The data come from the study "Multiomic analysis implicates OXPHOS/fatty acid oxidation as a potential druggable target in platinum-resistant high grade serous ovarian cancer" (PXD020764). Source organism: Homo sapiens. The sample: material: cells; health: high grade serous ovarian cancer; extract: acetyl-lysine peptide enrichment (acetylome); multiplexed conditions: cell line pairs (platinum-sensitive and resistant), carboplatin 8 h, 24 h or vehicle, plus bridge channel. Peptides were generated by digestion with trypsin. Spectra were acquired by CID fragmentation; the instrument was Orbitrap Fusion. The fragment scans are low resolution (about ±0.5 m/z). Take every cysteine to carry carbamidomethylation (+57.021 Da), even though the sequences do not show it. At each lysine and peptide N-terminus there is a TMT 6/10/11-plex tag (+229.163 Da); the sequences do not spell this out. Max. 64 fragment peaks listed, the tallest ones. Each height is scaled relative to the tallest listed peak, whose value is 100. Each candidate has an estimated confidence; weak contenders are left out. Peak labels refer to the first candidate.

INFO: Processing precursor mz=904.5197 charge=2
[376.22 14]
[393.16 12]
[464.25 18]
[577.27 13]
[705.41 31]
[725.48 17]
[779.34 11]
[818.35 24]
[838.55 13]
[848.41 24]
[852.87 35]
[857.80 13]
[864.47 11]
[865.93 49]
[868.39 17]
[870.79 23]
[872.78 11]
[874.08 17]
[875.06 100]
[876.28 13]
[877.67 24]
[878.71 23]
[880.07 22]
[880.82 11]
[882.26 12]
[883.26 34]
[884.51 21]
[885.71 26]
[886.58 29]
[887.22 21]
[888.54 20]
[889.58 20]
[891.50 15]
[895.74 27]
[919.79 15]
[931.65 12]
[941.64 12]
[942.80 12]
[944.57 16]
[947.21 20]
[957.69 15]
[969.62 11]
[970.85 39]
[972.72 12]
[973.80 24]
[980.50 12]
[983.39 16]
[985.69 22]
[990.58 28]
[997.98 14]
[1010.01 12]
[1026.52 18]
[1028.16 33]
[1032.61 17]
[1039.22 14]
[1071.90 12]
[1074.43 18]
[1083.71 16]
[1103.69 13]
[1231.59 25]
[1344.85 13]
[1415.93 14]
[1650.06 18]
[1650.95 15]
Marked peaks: y6 or b4 (705.41) | y9 (990.58) | p-H2O++ (895.74) | y11 (1231.59) | b5 (818.35) | y8 (877.67) | b2 (464.25) | b7 (1032.61) | y13 (1415.93) | y12 (1344.85) | b3 (577.27) | y10 or b8 (1103.69) | b6 (931.65) | b1 (393.16)
First choice: YAIQLITAASLVCR, very strong
Elemental formula: C78[13C]4H139N20[15N]O22S
Calculated mass: 1807.0229 Da
Precursor error: +1.1 ppm
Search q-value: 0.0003
Protein: RuvB-like 2 (RUVBL2, Q9Y230)
Measured neutral mass: 1807.025 Da